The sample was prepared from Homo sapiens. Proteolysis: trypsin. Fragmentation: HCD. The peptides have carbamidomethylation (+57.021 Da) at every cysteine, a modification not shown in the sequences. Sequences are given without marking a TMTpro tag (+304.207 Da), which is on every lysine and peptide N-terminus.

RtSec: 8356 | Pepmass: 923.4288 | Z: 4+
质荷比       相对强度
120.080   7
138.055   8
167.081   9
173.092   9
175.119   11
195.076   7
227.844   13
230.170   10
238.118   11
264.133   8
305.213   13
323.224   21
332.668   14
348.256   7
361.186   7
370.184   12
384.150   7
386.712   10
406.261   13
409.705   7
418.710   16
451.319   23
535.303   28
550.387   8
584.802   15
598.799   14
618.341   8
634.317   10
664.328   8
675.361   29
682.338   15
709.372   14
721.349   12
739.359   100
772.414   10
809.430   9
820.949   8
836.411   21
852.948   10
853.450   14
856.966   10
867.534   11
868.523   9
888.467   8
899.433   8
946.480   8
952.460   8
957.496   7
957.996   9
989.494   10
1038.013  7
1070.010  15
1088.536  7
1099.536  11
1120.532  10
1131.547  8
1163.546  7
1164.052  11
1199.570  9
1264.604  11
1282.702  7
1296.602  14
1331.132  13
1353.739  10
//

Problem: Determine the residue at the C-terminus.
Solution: Arginine, symbol R.

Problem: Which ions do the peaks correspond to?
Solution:
- 175.119: y1 +R
- 867.534: y4 +PYK
- 709.372: y10^2
- 809.430: y12^2 +SI
- 852.948: y13^2 +S
- 888.467: y14^2 +A
- 989.494: y16^2 +SD
- 1163.546: y19^2 +STC
- 406.261: b1 +T
- 535.303: b2 +E
- 682.338: b3 +M(+15.99)
- 739.359: b4 +G
- 836.411: b5 +P
- 1282.702: y9-CH4SO
- 1353.739: y10-CH4SO
- 820.949: y13-CH4SO^2
- 957.496: y16-CH4SO^2
- 1131.547: y19-CH4SO^2
- 618.341: b3-CH4SO
- 664.328: b3-H2O
- 675.361: b4-CH4SO
- 721.349: b4-H2O
- 772.414: b5-CH4SO
- 1099.536: b8-H3PO4
- 305.213: cleaved tag
- 853.450: y13^2 isotope
- 957.996: y16-CH4SO^2 isotope
- 1164.052: y19^2 isotope

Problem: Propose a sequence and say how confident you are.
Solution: TEM(+15.99)GPPPS(+79.97)PASTCSDASSIASSASM(+15.99)PYKR
Chance of being right: 98%
Other candidates: none close

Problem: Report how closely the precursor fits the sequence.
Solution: That is an error of -1.3 ppm, since the calculated m/z is 923.4300.

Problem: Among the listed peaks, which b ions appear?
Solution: b1, b2, b3, b4 and b5.

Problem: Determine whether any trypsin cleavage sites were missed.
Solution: 1 in total, after K28.